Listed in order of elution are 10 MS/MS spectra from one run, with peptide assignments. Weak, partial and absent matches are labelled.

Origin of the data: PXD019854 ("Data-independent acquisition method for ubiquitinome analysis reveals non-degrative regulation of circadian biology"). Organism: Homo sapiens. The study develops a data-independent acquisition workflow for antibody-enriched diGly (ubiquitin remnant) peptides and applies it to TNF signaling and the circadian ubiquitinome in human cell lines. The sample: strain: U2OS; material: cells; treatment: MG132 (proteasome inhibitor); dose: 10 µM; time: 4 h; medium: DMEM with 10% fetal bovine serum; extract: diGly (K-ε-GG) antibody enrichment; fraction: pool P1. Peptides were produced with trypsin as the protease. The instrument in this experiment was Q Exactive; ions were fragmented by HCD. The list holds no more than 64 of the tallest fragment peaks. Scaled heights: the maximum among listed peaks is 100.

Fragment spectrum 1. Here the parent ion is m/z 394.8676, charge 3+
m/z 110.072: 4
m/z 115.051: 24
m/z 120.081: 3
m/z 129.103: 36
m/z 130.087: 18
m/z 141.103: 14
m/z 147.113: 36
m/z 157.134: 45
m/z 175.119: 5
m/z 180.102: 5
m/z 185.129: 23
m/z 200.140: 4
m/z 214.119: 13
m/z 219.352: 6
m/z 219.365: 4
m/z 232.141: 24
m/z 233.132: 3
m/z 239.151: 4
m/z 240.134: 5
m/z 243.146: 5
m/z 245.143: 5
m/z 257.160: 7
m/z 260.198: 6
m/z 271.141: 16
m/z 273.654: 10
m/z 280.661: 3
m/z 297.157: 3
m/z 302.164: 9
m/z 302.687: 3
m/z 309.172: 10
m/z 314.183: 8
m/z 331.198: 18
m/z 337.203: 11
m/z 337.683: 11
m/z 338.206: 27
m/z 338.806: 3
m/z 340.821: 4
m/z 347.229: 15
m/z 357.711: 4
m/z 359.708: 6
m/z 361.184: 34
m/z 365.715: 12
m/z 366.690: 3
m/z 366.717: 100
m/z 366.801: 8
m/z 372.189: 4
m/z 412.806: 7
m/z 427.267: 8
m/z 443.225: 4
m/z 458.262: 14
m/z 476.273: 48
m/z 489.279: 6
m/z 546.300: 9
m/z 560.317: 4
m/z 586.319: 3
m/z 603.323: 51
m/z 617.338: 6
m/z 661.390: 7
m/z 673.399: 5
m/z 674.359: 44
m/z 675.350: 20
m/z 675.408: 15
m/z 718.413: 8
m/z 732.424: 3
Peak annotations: nothing assigned
Candidates, best first: no peptide assigned

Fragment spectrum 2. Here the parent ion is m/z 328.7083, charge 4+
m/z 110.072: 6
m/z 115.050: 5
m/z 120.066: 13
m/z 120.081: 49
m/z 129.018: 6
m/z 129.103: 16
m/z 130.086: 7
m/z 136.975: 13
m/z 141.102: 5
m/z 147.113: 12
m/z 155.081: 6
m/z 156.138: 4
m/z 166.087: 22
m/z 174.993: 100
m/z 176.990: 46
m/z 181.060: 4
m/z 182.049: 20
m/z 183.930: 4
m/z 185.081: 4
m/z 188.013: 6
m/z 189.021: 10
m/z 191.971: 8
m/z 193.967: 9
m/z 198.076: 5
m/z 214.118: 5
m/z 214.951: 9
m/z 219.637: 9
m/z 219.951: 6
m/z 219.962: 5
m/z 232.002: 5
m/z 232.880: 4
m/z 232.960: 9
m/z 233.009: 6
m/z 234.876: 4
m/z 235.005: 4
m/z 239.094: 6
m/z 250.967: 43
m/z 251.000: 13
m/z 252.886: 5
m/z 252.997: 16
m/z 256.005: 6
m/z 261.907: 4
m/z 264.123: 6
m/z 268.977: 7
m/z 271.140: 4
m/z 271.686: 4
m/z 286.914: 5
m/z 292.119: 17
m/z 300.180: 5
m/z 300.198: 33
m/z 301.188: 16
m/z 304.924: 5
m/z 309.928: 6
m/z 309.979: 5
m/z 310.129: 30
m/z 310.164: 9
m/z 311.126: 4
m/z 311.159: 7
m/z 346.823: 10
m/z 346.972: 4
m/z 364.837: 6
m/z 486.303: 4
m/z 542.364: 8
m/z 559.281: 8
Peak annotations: nothing assigned
Candidates, best first: not identified

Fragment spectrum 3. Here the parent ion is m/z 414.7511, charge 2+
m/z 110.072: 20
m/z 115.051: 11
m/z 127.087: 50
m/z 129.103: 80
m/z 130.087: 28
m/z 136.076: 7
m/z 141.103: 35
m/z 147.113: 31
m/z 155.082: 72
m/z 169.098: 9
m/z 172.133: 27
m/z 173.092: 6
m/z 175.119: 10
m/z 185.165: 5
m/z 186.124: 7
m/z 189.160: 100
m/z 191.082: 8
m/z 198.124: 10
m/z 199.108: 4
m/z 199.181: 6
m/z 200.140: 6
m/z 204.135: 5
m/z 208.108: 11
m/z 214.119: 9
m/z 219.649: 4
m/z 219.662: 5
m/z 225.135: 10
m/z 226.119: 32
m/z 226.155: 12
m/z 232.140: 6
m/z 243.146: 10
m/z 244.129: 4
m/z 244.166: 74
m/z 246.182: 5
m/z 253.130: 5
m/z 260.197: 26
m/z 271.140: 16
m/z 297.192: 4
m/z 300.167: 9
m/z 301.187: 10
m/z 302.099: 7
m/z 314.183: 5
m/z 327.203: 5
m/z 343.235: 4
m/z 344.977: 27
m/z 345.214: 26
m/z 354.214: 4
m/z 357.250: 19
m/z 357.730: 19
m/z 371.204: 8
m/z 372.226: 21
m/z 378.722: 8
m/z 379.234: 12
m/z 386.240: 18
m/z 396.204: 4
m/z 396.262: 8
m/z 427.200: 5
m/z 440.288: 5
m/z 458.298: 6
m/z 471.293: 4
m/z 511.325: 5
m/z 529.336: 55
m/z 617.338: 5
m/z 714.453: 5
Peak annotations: y1+ +K 147.113; y2+ +P 244.166; y3+ +T 345.214; y4+ +I 458.298; y5+ +A 529.336; y6++ +K[+114.0429] 386.240; b2+ +GK[+114.0429] 300.167; b3+ +A 371.204; y1-H2O+ 129.103; y1-NH3+ 130.087; y2-H2O+ 226.155; y3-H2O+ 327.203; y4-H2O+ 440.288; y5-H2O+ 511.325
Candidates, best first: {"GK[+114.0429]AITPK": 0.95}
Matched intensity: 34%; Bonds covered: 6 of 6; Taxon: Homo sapiens; Order not fixed by the main ion series: none

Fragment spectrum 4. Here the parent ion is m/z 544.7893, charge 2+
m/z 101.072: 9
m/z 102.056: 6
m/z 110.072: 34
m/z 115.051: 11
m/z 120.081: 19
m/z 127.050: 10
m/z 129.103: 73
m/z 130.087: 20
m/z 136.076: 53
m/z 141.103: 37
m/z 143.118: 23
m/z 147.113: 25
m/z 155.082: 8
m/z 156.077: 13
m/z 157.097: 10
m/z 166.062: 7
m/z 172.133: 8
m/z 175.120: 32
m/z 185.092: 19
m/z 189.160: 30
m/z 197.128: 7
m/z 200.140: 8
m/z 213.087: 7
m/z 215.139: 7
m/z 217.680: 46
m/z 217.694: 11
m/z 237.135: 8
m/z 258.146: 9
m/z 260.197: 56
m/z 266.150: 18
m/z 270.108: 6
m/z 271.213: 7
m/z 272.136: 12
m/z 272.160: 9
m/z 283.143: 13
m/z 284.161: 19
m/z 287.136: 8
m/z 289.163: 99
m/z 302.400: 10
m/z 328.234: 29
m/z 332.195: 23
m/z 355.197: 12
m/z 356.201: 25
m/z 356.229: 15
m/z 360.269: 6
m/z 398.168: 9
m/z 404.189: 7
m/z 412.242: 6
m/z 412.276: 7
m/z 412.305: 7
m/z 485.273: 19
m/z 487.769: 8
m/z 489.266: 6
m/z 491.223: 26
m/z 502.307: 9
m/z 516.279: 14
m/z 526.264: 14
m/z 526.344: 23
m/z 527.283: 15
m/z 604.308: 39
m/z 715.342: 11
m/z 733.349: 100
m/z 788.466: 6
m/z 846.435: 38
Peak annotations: y1+ +R 175.120; y2+ +N 289.163; y3+ +D 404.189; y4+ +S 491.223; y5+ +L 604.308; y6+ +E 733.349; y7+ +L 846.435; b2+ +K[+114.0429]L 356.229; b3+ +E 485.273; y2-NH3+ 272.136; y6-H2O+ 715.342; a2+ 328.234; immonium E 102.056
Candidates, best first: {"K[+114.0429]LELSDNR": 0.99}
Matched intensity: 34%; Bonds covered: 7 of 7; Taxon: Homo sapiens; Order not fixed by the main ion series: none

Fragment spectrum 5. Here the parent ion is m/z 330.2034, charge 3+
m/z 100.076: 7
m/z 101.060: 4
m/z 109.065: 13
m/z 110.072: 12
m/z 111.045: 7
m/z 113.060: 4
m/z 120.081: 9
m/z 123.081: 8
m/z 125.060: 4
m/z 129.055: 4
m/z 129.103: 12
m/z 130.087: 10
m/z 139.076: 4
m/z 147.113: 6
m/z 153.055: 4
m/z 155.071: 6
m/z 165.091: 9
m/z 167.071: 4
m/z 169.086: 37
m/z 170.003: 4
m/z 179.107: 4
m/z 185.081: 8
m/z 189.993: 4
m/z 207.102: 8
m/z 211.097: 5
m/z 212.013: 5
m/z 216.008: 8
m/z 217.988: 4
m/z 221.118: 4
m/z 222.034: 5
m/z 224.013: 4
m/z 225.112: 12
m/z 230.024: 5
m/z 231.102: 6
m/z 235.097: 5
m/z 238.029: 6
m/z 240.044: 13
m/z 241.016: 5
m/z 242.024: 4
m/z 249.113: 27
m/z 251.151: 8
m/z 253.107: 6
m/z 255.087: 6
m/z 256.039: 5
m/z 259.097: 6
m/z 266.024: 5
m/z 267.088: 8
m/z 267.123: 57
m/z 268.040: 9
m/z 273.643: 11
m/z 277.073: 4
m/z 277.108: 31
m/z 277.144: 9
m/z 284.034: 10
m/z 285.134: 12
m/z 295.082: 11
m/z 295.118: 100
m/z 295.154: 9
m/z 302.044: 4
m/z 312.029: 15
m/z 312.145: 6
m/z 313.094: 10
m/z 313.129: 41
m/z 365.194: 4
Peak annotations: nothing assigned
Candidates, best first: no peptide assigned

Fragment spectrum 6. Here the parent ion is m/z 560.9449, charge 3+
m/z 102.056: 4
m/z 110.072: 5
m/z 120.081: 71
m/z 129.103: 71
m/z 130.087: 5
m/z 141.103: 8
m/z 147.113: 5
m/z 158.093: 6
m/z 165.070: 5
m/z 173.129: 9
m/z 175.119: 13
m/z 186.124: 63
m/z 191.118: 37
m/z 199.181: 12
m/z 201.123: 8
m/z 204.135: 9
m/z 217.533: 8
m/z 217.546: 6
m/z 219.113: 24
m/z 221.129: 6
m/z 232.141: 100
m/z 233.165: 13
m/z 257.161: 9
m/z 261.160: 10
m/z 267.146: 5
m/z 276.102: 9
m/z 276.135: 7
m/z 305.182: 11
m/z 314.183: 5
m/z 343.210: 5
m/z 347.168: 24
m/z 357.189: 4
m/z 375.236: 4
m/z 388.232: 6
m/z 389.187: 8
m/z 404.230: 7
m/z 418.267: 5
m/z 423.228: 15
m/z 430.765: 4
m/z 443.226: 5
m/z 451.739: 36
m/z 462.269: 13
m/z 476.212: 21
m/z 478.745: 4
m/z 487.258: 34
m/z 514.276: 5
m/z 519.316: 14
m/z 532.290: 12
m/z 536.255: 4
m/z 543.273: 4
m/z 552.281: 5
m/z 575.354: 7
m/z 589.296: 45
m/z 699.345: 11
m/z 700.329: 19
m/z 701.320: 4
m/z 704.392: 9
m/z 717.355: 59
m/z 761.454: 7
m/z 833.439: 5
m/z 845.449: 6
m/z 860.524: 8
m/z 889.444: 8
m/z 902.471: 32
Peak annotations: y1+ +R 175.119; y3+ +SI 375.236; y4+ +S 462.269; y5+ +L 575.354; y6+ +E 704.392; y7+ +E 833.439; b2+ +NK[+114.0429] 357.189; b5+ +TQD 701.320; y1-NH3+ 158.093; immonium E 102.056; immonium F 120.081
Candidates, best first: {"NK[+114.0429]TQDFEELSSIR": 0.90}
Matched intensity: 14%; Bonds covered: 8 of 12; Taxon: Homo sapiens; Order not fixed by the main ion series: N1-K2, T3-D5, S11-I12

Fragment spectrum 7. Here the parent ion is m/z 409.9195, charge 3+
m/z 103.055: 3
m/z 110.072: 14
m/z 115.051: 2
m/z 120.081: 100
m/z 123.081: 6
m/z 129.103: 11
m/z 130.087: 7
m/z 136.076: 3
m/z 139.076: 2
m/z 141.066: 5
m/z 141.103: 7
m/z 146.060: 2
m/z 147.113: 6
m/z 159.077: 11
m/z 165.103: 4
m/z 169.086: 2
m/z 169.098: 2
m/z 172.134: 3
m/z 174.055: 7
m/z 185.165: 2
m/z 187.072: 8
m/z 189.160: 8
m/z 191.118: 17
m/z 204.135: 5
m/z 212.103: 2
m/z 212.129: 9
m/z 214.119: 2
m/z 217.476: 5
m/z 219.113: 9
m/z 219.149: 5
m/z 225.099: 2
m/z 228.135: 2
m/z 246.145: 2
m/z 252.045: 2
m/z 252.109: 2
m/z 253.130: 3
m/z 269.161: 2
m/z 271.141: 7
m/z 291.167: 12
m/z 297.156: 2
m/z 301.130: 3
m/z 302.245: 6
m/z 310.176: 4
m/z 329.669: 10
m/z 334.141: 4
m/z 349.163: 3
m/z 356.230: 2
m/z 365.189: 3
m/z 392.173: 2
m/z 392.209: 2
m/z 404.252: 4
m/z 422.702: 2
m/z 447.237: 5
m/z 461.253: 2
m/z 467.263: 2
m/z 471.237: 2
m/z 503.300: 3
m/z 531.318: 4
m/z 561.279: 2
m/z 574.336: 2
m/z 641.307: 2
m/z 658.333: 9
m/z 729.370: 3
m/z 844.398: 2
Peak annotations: nothing assigned
Candidates, best first: unknown

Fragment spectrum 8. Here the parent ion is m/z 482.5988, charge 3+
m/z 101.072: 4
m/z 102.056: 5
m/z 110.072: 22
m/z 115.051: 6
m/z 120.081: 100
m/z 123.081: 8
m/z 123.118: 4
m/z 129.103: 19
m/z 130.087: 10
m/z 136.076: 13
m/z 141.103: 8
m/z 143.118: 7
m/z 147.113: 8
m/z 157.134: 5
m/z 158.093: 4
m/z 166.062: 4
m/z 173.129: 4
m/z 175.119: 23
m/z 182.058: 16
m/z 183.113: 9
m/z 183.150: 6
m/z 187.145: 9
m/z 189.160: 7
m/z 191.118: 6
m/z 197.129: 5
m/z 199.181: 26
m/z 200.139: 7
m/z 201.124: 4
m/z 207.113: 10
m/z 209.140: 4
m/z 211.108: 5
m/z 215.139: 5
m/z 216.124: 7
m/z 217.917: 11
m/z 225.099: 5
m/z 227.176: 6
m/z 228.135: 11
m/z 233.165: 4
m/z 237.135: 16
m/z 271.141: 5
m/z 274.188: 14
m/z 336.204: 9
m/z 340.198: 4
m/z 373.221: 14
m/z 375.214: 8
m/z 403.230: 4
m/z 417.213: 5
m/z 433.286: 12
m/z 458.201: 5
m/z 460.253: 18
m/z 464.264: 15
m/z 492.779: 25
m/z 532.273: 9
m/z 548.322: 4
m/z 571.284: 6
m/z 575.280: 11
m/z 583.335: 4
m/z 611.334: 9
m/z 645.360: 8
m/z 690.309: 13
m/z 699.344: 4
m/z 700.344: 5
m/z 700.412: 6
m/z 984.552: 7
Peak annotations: y1+ +R 175.119; y2+ +V 274.188; y3+ +E 403.230; y4+ +E 532.273; y5+ +L 645.360; y7+ +PK[+114.0429] 984.552; y7++ 492.779; b2+ +LN 228.135; y1-NH3+ 158.093; b2-NH3+ 211.108; a2+ 200.139; immonium E 102.056; immonium F 120.081
Candidates, best first: {"LNSFPK[+114.0429]LEEVR": 0.90}
Matched intensity: 34%; Bonds covered: 7 of 10; Taxon: Homo sapiens; Order not fixed by the main ion series: L1-N2, S3-F4, P5-K6
Looks chimeric with: VHVQFFDDSPTR (3+), giving b2+ 237.135; b3+ 336.204; y3+ 373.221; y4+ 460.253; b4+ 464.264; y5+ 575.280; b5+ 611.334; y6+ 690.309

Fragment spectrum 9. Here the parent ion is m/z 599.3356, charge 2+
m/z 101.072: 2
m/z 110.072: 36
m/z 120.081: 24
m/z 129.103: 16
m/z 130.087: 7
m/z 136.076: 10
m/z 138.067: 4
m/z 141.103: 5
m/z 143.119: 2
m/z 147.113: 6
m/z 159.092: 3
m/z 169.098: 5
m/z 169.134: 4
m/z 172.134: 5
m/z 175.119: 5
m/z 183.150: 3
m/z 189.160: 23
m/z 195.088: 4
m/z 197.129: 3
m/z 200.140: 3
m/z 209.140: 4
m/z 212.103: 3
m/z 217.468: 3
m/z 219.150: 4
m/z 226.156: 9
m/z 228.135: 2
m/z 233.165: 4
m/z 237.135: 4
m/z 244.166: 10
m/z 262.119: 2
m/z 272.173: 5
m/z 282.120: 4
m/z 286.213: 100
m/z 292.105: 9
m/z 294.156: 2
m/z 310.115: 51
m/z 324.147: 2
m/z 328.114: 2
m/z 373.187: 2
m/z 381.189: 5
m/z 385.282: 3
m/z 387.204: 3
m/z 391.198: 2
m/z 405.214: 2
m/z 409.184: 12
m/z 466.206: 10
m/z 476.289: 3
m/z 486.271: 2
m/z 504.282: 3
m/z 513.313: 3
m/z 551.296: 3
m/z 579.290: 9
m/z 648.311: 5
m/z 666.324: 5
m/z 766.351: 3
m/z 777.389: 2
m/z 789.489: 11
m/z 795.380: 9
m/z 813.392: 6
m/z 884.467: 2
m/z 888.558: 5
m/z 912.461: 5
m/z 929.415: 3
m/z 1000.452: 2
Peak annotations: nothing assigned
Candidates, best first: not identified

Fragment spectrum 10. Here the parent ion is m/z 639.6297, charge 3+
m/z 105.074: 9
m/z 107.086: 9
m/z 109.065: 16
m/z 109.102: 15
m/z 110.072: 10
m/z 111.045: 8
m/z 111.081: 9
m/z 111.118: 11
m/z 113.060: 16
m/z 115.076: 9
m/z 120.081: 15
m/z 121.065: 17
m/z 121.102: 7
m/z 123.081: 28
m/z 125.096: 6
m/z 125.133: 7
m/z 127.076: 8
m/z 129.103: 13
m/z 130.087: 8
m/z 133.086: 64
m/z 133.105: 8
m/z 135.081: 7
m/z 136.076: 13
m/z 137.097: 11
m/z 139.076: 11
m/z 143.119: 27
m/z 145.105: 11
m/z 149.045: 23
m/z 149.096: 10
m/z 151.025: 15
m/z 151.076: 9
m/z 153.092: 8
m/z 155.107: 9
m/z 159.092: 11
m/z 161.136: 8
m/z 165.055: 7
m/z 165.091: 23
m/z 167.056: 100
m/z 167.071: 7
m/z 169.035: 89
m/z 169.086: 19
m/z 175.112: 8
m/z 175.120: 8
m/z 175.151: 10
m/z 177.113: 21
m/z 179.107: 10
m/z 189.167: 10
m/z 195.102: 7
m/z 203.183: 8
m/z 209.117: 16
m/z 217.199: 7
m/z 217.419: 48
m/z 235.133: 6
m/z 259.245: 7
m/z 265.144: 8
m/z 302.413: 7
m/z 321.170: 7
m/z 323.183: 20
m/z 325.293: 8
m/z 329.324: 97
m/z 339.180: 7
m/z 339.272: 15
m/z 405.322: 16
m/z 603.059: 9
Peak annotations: nothing assigned
Candidates, best first: no reliable match